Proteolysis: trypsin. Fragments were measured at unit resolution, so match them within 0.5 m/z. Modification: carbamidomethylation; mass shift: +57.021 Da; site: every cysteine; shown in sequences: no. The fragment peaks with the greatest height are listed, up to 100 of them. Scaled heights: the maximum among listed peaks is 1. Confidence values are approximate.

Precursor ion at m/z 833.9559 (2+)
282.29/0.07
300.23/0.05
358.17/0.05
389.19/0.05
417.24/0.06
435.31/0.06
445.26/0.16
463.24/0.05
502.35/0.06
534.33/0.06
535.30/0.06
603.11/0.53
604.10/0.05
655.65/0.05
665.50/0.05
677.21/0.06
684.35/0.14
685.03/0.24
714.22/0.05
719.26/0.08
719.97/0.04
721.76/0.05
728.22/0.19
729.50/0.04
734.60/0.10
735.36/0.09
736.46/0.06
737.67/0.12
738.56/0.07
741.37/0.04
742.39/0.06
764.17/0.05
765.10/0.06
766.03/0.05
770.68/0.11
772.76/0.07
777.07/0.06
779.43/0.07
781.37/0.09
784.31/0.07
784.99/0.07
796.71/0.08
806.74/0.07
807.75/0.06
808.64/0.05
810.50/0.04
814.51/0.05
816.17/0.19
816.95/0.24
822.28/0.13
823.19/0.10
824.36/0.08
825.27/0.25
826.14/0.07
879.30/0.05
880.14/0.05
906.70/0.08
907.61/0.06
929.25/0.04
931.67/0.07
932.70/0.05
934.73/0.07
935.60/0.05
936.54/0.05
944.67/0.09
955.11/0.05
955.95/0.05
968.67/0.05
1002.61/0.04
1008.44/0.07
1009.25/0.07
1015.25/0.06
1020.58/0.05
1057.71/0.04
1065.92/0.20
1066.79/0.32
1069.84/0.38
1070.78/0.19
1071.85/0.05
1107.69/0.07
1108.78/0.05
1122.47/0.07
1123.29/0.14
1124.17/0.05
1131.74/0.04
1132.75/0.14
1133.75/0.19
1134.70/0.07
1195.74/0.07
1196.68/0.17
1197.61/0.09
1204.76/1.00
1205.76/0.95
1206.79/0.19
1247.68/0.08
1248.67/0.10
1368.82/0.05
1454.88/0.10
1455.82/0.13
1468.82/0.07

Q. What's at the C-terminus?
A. K = lysine.

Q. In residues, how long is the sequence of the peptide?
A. The peptide has 15 residues.

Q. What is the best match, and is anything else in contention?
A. VLSYPSNGLAYLLEK (0.99)

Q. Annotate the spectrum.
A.
mz,ion
282.29,b3-H2O
300.23,b3
389.19,y3
435.31,a4
445.26,b4-H2O
463.24,b4
502.35,y4
603.11,y11²⁺
665.50,y5
684.35,y12²⁺
728.22,y13²⁺
825.27,precursor-H2O²⁺
906.70,y8
907.61,y8 13C
931.67,b9
932.70,b9 13C
1020.58,y9
1107.69,y10
1108.78,y10 13C
1204.76,y11
1205.76,y11 13C
1454.88,y13

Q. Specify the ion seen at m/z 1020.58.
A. mz=1020.58; ion=y9; description=the last 9 residues (NGLAYLLEK), charge 1+

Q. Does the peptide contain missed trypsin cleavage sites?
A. Zero.